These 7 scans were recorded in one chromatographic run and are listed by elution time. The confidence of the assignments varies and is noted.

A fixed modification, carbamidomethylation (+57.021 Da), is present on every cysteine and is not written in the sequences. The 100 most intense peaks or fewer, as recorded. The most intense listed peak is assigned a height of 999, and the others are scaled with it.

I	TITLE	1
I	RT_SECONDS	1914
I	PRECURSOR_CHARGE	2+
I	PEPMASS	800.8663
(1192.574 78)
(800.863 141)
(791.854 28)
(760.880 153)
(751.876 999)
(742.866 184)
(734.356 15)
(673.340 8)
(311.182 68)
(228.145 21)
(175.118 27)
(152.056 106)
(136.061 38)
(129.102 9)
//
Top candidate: RAT[+79.9663]GNLSASCGSALR, tentative, 55%
Fragment assignments:
| m/z | ion |
|---|---|
| 175.118 | y(1) |
| 228.145 | b(2) |
| 311.182 | b(3)-H3PO4 |
| 751.876 | precursor-H3PO4(2+) |
| 791.854 | precursor-H2O(2+) |
| 800.863 | precursor(2+) |
| 1192.574 | y(12) |

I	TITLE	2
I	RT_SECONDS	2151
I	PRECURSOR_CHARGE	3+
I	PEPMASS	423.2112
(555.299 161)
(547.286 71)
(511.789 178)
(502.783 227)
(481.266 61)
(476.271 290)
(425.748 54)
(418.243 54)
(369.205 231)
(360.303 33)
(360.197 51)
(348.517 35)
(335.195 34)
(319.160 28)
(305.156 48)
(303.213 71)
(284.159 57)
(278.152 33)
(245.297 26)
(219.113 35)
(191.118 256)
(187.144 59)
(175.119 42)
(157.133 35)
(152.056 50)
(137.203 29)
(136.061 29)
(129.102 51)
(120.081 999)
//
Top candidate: FATLS[+79.9663]LHDRK, confident, 99%
Fragment assignments:
| m/z | ion |
|---|---|
| 120.081 | immonium F |
| 129.102 | y(1)-H2O |
| 191.118 | a(2) |
| 219.113 | b(2) |
| 278.152 | y(4)(2+) |
| 303.213 | y(2) |
| 369.205 | y(6)-H3PO4(2+) |
| 418.243 | y(3) |
| 425.748 | y(7)-H3PO4(2+) |
| 476.271 | y(8)-H3PO4(2+) |
| 511.789 | y(9)-H3PO4(2+) |
| 555.299 | y(4) |

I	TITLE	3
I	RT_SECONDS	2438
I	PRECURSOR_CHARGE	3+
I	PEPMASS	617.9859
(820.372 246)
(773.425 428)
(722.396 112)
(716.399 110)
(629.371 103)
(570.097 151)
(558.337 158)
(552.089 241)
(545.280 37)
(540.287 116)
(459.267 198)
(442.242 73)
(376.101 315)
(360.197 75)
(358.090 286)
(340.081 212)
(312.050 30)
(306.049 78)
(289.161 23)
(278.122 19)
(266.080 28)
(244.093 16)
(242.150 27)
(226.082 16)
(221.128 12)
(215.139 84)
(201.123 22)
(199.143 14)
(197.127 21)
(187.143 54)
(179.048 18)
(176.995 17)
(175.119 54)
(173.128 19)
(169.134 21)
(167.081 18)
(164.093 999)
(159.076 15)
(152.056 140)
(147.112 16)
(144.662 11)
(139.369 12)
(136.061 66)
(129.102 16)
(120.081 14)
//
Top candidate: S[+79.9663]RQSVVTLQGSAVVANR, tentative, 50%; or SRQS[+79.9663]VVTLQGSAVVANR, tentative, 40%; or SRQSVVT[+79.9663]LQGSAVVANR, doubtful, 10%
These differ only in where the modification sits.
Fragment assignments, assuming the first:
| m/z | ion |
|---|---|
| 175.119 | y(1) |
| 289.161 | y(2) |
| 360.197 | y(3) |
| 442.242 | y(4)-NH3 |
| 459.267 | y(4) |
| 540.287 | b(5)-H3PO4 |
| 558.337 | y(5) |
| 629.371 | y(6) |
| 716.399 | y(7) |
| 773.425 | y(8) |
| 820.372 | b(7)-H2O |

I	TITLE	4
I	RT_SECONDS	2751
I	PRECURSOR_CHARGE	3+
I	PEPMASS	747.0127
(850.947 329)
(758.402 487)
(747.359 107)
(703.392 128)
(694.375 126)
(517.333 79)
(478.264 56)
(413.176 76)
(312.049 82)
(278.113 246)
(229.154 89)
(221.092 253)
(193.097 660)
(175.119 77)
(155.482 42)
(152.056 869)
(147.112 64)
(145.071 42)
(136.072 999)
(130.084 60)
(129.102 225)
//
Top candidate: GYGYGQGAGTLS[+79.9663]TDKGESLGIK, tentative, 45%; or GYGYGQGAGT[+79.9663]LSTDKGESLGIK, doubtful, 25%; or GYGYGQGAGTLST[+79.9663]DKGESLGIK, doubtful, 20%
These differ only in where the modification sits.
Fragment assignments, assuming the first:
| m/z | ion |
|---|---|
| 129.102 | y(1)-H2O |
| 130.084 | y(1)-NH3 |
| 147.112 | y(1) |
| 193.097 | a(2) |
| 221.092 | b(2) |
| 278.113 | b(3) |
| 517.333 | y(5) |
| 694.375 | y(14)-H3PO4(2+) |
| 703.392 | y(7) |
| 758.402 | y(16)-H3PO4(2+) |
| 850.947 | y(18)-H3PO4(2+) |

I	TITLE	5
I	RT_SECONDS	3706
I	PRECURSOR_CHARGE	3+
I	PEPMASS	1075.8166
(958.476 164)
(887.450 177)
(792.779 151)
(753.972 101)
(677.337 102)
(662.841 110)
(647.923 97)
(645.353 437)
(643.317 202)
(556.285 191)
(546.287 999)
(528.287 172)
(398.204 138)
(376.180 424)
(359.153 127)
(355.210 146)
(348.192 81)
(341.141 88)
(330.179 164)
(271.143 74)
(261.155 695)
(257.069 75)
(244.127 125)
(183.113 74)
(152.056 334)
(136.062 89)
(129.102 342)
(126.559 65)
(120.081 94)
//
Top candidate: FSLAHSMLAISGHLDSDDDS[+79.9663]GSGSLVGIDNK, doubtful, 25%; or FSLAHSMLAISGHLDS[+79.9663]DDDSGSGSLVGIDNK, doubtful, 20%; or FSLAHSMLAISGHLDSDDDSGS[+79.9663]GSLVGIDNK, doubtful, 20%; or FSLAHSMLAIS[+79.9663]GHLDSDDDSGSGSLVGIDNK, doubtful, 15%
These differ only in where the modification sits.
Fragment assignments, assuming the first:
| m/z | ion |
|---|---|
| 120.081 | immonium F |
| 129.102 | y(1)-H2O |
| 244.127 | y(2)-NH3 |
| 261.155 | y(2) |
| 330.179 | b(3)-H2O |
| 348.192 | b(3) |
| 359.153 | y(3)-NH3 |
| 376.180 | y(3) |
| 528.287 | a(5) |
| 546.287 | y(5) |
| 556.285 | b(5) |
| 643.317 | b(6) |
| 645.353 | y(6) |
| 887.450 | b(8) |
| 958.476 | b(9) |

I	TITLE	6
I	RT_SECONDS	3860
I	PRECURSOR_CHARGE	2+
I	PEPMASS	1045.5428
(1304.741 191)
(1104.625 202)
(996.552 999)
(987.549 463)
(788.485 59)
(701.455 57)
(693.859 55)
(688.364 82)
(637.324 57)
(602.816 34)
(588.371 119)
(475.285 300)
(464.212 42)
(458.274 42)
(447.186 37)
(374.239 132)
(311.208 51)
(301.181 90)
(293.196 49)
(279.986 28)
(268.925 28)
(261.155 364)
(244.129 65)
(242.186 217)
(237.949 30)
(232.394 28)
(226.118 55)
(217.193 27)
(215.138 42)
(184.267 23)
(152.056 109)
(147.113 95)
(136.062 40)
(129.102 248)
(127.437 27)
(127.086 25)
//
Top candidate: KLS[+79.9663]FTESLTSGASLLTLNK, fairly confident, 90%; or KLSFT[+79.9663]ESLTSGASLLTLNK, doubtful, 5%
These differ only in where the modification sits.
Fragment assignments, assuming the first:
| m/z | ion |
|---|---|
| 129.102 | y(1)-H2O |
| 147.113 | y(1) |
| 215.138 | int(LT) |
| 242.186 | b(2) |
| 244.129 | y(2)-NH3 |
| 261.155 | y(2) |
| 311.208 | b(3)-H3PO4 |
| 374.239 | y(3) |
| 458.274 | b(4)-H3PO4 |
| 475.285 | y(4) |
| 588.371 | y(5) |
| 602.816 | b(12)-H3PO4(2+) |
| 688.364 | b(6)-H3PO4 |
| 701.455 | y(6) |
| 788.485 | y(7) |
| 996.552 | precursor-H3PO4(2+) |
| 1104.625 | y(11) |
| 1304.741 | y(13) |

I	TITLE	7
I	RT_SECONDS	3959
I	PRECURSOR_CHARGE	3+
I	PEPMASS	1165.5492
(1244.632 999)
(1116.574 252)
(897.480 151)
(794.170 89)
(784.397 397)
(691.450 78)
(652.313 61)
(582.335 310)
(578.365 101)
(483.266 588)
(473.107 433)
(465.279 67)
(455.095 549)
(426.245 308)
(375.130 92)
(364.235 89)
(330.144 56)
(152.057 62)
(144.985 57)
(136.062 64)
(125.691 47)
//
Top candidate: ILHTLLAS[+79.9663]GEDALDFTQESEPSYISDVGPPGR, tentative, 40%; or ILHTLLASGEDALDFTQES[+79.9663]EPSYISDVGPPGR, doubtful, 35%; or ILHTLLASGEDALDFT[+79.9663]QESEPSYISDVGPPGR, doubtful, 10%
These differ only in where the modification sits.
Fragment assignments, assuming the first:
| m/z | ion |
|---|---|
| 364.235 | b(3) |
| 426.245 | y(4) |
| 465.279 | b(4) |
| 483.266 | y(5) |
| 578.365 | b(5) |
| 582.335 | y(6) |
| 691.450 | b(6) |
| 784.397 | y(8) |
| 897.480 | y(9) |
| 1244.632 | y(12) |

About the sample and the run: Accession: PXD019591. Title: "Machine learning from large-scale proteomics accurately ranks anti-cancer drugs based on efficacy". Biological source: Homo sapiens. The sample: material: cancer cell line. The proteins were cleaved with trypsin. Run on Q Exactive Plus.